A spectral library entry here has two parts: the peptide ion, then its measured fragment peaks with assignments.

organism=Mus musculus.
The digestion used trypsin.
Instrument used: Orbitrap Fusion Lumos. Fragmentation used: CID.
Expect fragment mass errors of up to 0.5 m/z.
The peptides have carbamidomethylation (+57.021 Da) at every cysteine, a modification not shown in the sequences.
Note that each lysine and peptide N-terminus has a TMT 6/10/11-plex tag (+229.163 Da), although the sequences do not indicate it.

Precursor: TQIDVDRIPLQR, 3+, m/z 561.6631
mz 230.15 | rel 6 / mz 376.26 | rel 12 / mz 377.29 | rel 4 /
mz 391.90 | rel 43 | ann y(6)²⁺ / mz 433.32 | rel 10 / mz 459.31 | rel 5 | ann b(2) /
mz 477.26 | rel 4 / mz 489.47 | rel 5 / mz 490.25 | rel 4 /
mz 491.16 | rel 5 / mz 498.95 | rel 100 | ann y(8)²⁺ / mz 499.95 | rel 3 /
mz 502.21 | rel 4 / mz 504.41 | rel 4 / mz 512.34 | rel 6 /
mz 513.42 | rel 13 | ann y(4) / mz 515.30 | rel 7 / mz 516.04 | rel 5 /
mz 517.46 | rel 4 / mz 525.70 | rel 4 / mz 529.34 | rel 10 | ann b(7)²⁺ /
mz 529.94 | rel 12 / mz 531.21 | rel 5 / mz 534.43 | rel 4 /
mz 539.79 | rel 5 / mz 540.68 | rel 8 / mz 541.78 | rel 6 /
mz 543.18 | rel 5 / mz 544.08 | rel 12 / mz 545.41 | rel 7 /
mz 546.30 | rel 8 / mz 547.03 | rel 8 / mz 547.83 | rel 7 /
mz 548.96 | rel 6 / mz 550.12 | rel 13 / mz 552.90 | rel 24 /
mz 555.78 | rel 5 / mz 572.47 | rel 4 | ann b(3) / mz 585.75 | rel 4 /
mz 589.24 | rel 3 / mz 608.35 | rel 6 / mz 623.54 | rel 5 /
mz 626.34 | rel 7 | ann y(5) / mz 634.53 | rel 5 | ann b(9)²⁺ / mz 677.26 | rel 9 | ann y(11)²⁺ /
mz 686.33 | rel 4 / mz 687.45 | rel 50 | ann b(4) / mz 688.33 | rel 10 | ann b(4) iso1 /
mz 690.43 | rel 12 / mz 691.36 | rel 10 / mz 696.32 | rel 3 /
mz 697.19 | rel 4 / mz 727.66 | rel 4 / mz 733.62 | rel 7 /
mz 734.46 | rel 4 / mz 741.19 | rel 5 / mz 755.18 | rel 31 | ann b(11)²⁺ /
mz 763.29 | rel 13 / mz 764.33 | rel 16 / mz 765.32 | rel 6 /
mz 767.08 | rel 5 / mz 790.66 | rel 6 / mz 901.50 | rel 12 | ann b(6) /
mz 964.52 | rel 4
ID confidence: very strong

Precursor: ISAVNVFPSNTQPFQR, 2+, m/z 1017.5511
mz 343.26 | rel 13 | ann b(1) / mz 430.30 | rel 15 | ann b(2) / mz 501.35 | rel 23 | ann b(3) /
mz 547.32 | rel 21 | ann y(4) / mz 600.41 | rel 34 | ann b(4) / mz 601.39 | rel 12 | ann b(4) iso1 /
mz 714.50 | rel 52 | ann b(5) / mz 715.49 | rel 26 | ann b(5) iso1 / mz 785.66 | rel 16 | ann a(6) /
mz 813.61 | rel 57 | ann b(6) / mz 814.54 | rel 38 | ann b(6) iso1 / mz 931.50 | rel 9 /
mz 932.59 | rel 9 | ann a(7) / mz 933.69 | rel 8 / mz 943.60 | rel 9 | ann b(7)-NH3 /
mz 952.92 | rel 9 / mz 957.61 | rel 14 / mz 959.84 | rel 9 /
mz 960.65 | rel 73 | ann b(7) / mz 961.62 | rel 57 | ann b(7) iso1 / mz 968.44 | rel 10 /
mz 969.58 | rel 11 / mz 971.78 | rel 10 / mz 973.49 | rel 12 /
mz 975.97 | rel 9 / mz 977.31 | rel 18 / mz 978.44 | rel 12 /
mz 980.69 | rel 11 / mz 982.25 | rel 19 / mz 986.02 | rel 22 /
mz 986.95 | rel 11 / mz 987.89 | rel 15 / mz 991.20 | rel 40 /
mz 992.12 | rel 11 / mz 994.80 | rel 16 / mz 995.95 | rel 24 /
mz 996.91 | rel 22 / mz 997.89 | rel 12 / mz 999.87 | rel 19 /
mz 1000.64 | rel 15 / mz 1002.16 | rel 15 / mz 1009.29 | rel 21 /
mz 1057.59 | rel 16 | ann y(9)-NH3 or b(8) / mz 1074.62 | rel 80 | ann y(9) / mz 1075.57 | rel 100 /
mz 1204.76 | rel 10 / mz 1221.70 | rel 52 | ann y(10) / mz 1222.70 | rel 76 /
mz 1223.69 | rel 10 / mz 1320.80 | rel 11 | ann y(11) / mz 1321.73 | rel 29 /
mz 1434.80 | rel 31 | ann y(12) / mz 1435.80 | rel 58 / mz 1436.84 | rel 9 /
mz 1487.87 | rel 13 | ann b(12) / mz 1488.88 | rel 26 / mz 1534.92 | rel 30 /
mz 1605.90 | rel 18 / mz 1691.92 | rel 11 | ann y(15) / mz 1692.94 | rel 50 /
mz 1876.97 | rel 12 / mz 1878.01 | rel 18 / mz 1880.09 | rel 15 /
mz 1881.02 | rel 9
ID confidence: very strong

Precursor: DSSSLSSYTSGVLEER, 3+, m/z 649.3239
mz 304.22 | rel 23 | ann y(2) / mz 376.33 | rel 12 / mz 429.19 | rel 10 /
mz 433.21 | rel 54 | ann y(3) / mz 438.30 | rel 13 / mz 473.29 | rel 47 /
mz 474.36 | rel 21 / mz 518.25 | rel 13 / mz 519.05 | rel 12 /
mz 519.89 | rel 44 | ann b(8)-H2O²⁺ / mz 528.81 | rel 19 | ann b(8)²⁺ / mz 544.37 | rel 65 /
mz 546.26 | rel 44 | ann y(4) / mz 547.30 | rel 10 | ann y(4) iso1 / mz 558.55 | rel 9 /
mz 561.89 | rel 10 / mz 565.68 | rel 32 / mz 566.48 | rel 15 /
mz 570.51 | rel 32 | ann b(9)-H2O²⁺ or y(10)²⁺ / mz 579.48 | rel 61 | ann b(9)²⁺ / mz 586.27 | rel 10 /
mz 599.47 | rel 9 / mz 602.34 | rel 10 / mz 604.66 | rel 15 /
mz 605.40 | rel 15 / mz 606.26 | rel 12 / mz 613.95 | rel 99 | ann b(10)-H2O²⁺ /
mz 615.01 | rel 11 / mz 616.61 | rel 16 / mz 617.50 | rel 16 /
mz 621.50 | rel 18 / mz 622.57 | rel 27 / mz 627.58 | rel 24 /
mz 628.28 | rel 24 / mz 628.99 | rel 13 / mz 631.40 | rel 37 /
mz 632.42 | rel 13 / mz 633.26 | rel 16 / mz 634.05 | rel 13 /
mz 635.05 | rel 11 / mz 637.41 | rel 100 / mz 640.43 | rel 17 /
mz 692.07 | rel 12 / mz 693.51 | rel 93 / mz 701.14 | rel 95 | ann b(12)²⁺ /
mz 702.39 | rel 82 | ann y(6) / mz 703.39 | rel 36 | ann y(6) iso1 / mz 719.41 | rel 14 | ann b(5) /
mz 720.53 | rel 9 / mz 757.53 | rel 60 | ann b(13)²⁺ / mz 789.48 | rel 29 | ann y(7) /
mz 790.49 | rel 11 | ann y(7) iso1 / mz 806.54 | rel 14 | ann b(6) / mz 807.53 | rel 8 | ann b(6) iso1 /
mz 810.74 | rel 12 / mz 813.38 | rel 9 / mz 822.22 | rel 17 | ann b(14)²⁺ /
mz 824.45 | rel 11 / mz 825.44 | rel 20 / mz 875.48 | rel 21 | ann b(7)-H2O /
mz 890.52 | rel 37 | ann y(8) / mz 891.53 | rel 13 | ann y(8) iso1 / mz 893.46 | rel 21 | ann b(7) /
mz 1056.52 | rel 14 | ann b(8)
ID confidence: very strong